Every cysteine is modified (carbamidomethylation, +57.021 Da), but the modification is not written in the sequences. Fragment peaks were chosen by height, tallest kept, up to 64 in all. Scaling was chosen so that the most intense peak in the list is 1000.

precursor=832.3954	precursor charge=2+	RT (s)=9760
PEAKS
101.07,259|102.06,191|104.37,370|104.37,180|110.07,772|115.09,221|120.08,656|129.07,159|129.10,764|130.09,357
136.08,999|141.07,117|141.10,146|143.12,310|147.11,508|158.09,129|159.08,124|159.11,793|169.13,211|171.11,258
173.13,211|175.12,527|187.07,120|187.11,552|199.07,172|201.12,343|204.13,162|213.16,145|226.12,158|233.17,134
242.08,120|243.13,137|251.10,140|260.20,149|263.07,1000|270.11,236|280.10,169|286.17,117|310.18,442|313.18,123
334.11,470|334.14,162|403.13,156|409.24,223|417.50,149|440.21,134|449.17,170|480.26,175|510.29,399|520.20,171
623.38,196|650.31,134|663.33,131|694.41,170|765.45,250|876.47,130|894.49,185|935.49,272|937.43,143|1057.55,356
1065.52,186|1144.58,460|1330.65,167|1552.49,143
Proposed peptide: SVM[+15.9949]DASYEAALTVYK (0.99)
Modifications: oxidation on M3; Monoisotopic mass: 1662.7811 Da; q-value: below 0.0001; Protein match: ABC transporter, substrate-binding protein, family 7 (L490_4178, A0ABR4RIB3); Precursor neutral mass: 1662.776 Da; Order taken from the database: S1-V2
Annotation:
y1: 147.11
y2: 310.18
y3: 409.24
y4: 510.29
y5: 623.38
y6: 694.41
y7: 765.45
y8: 894.49
y9: 1057.55
y10: 1144.58
y12: 1330.65
b2: 187.11
b3: 334.14
b4: 449.17
b5: 520.20
y1-H2O: 129.10
y1-NH3: 130.09
y8-H2O: 876.47
a2: 159.11
int. ALT: 286.17
int. M[+15.9949]DA: 334.11
imm(E): 102.06
imm(Y): 136.08

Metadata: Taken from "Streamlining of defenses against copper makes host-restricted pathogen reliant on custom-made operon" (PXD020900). Sample from Bordetella bronchiseptica. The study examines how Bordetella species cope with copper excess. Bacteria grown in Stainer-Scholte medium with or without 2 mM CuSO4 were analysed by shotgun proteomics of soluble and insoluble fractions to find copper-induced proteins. Experimental condition: material: cells; medium: Stainer-Scholte medium. Proteins were digested with trypsin. Spectra were acquired on Q Exactive.